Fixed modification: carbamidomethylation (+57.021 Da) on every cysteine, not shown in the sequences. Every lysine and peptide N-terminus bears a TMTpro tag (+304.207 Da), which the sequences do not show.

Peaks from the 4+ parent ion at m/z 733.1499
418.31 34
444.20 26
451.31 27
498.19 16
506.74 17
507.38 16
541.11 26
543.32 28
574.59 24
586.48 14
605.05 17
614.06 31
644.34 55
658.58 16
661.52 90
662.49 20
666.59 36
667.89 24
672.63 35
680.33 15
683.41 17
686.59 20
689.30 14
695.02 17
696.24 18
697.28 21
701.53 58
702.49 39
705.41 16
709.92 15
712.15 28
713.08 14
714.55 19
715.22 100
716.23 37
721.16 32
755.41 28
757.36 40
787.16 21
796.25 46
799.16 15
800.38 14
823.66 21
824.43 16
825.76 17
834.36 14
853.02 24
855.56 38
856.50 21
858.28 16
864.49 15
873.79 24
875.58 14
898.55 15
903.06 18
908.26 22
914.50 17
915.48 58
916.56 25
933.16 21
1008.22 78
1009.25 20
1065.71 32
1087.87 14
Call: IPADVDPLTITSSLSSDGVLTVN[Deamidated]GPR (confidence 0.95)
Molecular formula: C121[13C]7H214N30[15N]2O45
Precursor error: +3.0 ppm
Intensity explained: 37%
Backbone bonds with an ion: 14 of 25
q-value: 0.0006
From protein: Alpha-crystallin B chain (CRYAB, P02511)
Observed mass: 2928.570 Da
Stretches of unproven order: P2-A3, D4-V5, P7-L8, T9-I10, T11-S13, S16-G18, N23-R26
Ion assignments: y20^2 1008.22, b4 or y14^2 701.53, b6 915.48, y6 644.34, y16^2 796.25, y7 757.36, b14-H2O^2 855.56, b1 418.31, y21^2 1065.71, y5 543.32, y4 444.20, b6 isotope 916.56, b15^2 908.26, y8 856.50, y18^2 903.06, b4-H2O 683.41, y13^2 658.58, b14^2 864.49, b3 586.48

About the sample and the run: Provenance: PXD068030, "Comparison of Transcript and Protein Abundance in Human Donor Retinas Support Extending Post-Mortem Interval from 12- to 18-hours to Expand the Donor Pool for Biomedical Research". The sample comes from Homo sapiens. The study tested whether extending the post-mortem interval from 12 to 18 hours changes transcript and protein abundance in human donor retinas. Paired eyes from 7 donors were used: the right eye retina was preserved at 12 hours and the left eye at 18 hours. Proteins were measured by TMTpro 16-plex quantitative proteomics, with all samples in one multiplex split into high-pH fractions. Sample conditions: material: retina (macular punch inferior to fovea); mixed in multiplex: post-mortem interval 12 h and 18 h, 7 donors; fraction: high pH fraction 28% acetonitrile. Peptides were produced with trypsin as the protease. Instrument: Orbitrap Eclipse (fragmentation by CID). Fragments were measured at unit resolution, so match them within 0.5 m/z.